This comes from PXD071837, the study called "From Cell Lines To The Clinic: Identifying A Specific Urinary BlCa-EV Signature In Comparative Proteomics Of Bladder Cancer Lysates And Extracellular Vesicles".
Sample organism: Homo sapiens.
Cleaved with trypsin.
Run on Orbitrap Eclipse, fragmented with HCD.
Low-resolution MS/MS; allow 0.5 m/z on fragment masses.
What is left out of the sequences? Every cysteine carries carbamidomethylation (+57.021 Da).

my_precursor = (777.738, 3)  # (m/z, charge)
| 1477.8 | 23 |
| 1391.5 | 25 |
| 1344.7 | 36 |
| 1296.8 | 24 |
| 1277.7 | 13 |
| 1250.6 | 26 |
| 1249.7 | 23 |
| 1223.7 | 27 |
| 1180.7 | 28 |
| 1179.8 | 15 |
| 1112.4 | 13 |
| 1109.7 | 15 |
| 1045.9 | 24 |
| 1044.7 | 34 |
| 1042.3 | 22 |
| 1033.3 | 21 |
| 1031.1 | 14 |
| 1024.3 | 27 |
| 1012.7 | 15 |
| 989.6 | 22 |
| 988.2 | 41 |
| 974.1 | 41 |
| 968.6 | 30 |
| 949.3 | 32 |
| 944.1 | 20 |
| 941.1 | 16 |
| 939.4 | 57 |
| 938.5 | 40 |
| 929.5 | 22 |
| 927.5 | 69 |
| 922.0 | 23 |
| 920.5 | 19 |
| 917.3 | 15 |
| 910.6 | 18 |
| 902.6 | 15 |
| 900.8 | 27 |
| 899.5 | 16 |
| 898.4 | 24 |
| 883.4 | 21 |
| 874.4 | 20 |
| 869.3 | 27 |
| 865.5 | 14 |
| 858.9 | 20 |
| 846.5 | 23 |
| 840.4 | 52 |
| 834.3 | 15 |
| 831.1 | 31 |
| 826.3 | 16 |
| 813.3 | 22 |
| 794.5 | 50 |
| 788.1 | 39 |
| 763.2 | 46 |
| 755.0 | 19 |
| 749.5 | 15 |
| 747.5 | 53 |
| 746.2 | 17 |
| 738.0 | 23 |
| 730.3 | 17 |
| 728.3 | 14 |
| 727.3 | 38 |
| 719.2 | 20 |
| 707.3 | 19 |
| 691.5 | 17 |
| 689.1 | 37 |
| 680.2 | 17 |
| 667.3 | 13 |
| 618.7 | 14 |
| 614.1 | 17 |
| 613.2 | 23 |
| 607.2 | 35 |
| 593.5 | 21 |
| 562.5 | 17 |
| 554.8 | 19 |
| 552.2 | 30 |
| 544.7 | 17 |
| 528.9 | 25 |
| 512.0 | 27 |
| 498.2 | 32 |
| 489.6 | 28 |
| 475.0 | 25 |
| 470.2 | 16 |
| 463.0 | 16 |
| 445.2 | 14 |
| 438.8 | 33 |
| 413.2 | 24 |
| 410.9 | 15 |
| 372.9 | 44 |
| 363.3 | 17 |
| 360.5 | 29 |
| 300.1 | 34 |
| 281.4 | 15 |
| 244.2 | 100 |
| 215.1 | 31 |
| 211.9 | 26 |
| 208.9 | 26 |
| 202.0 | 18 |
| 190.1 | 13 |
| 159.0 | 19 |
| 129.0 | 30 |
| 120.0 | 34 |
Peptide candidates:
  NELQMQLASKESDIEQLRAK: 90%
Chemical formula: C97H167N29O35S | Backbone bonds with an ion: 3 of 19 | Measured neutral mass: 2330.192 Da | Order not shown by the fragments: N1-E2, Q4-S12, D13-K20
Fragment matches: 129.0 is y(1)-18; 244.2 is b(2) or y(4)^2; 372.9 is y(6)^2 or b(6)^2; 680.2 is b(12)^2; 727.3 is b(6)-17 or y(6)-17; 738.0 is b(13)^2 or y(13)^2; 794.5 is y(14)^2 or b(14)^2; 858.9 is b(15)^2 or y(15)^2; 988.2 is y(17)^2; 1044.7 is y(18)^2